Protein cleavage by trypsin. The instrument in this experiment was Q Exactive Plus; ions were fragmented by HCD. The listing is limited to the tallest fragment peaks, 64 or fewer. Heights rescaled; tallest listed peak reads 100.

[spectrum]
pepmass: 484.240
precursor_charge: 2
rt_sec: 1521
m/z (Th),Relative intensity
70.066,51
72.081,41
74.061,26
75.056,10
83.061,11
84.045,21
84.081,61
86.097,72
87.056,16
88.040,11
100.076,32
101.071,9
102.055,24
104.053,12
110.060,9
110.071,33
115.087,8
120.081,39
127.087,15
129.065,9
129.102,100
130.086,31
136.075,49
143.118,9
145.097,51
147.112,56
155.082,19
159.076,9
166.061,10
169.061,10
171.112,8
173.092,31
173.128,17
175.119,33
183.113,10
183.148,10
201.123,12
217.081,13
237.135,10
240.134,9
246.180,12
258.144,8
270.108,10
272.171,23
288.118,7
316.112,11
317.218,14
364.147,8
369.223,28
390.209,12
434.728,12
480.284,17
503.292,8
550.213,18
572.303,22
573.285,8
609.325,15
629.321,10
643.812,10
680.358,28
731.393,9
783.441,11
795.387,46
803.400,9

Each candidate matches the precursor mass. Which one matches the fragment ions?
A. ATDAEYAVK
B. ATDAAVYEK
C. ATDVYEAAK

Result: A, ATDAEYAVK.

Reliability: 99%
Fragment annotation: y1+ 147.112; y2+ 246.180; y3+ 317.218; y4+ 480.284; y5+ 609.325; y6+ 680.358; y7+ 795.387; b2+ 173.092; b3+ 288.118; y1-H2O+ 129.102; y1-NH3+ 130.086; b2-H2O+ 155.082; b3-H2O+ 270.108; a2+ 145.097; int(DAE) 316.112; int(AEY) 364.147; V immonium 72.081; T immonium 74.061; E-H2O immonium 84.045; K-NH3 immonium 84.081; D immonium 88.040; E immonium 102.055; Y immonium 136.075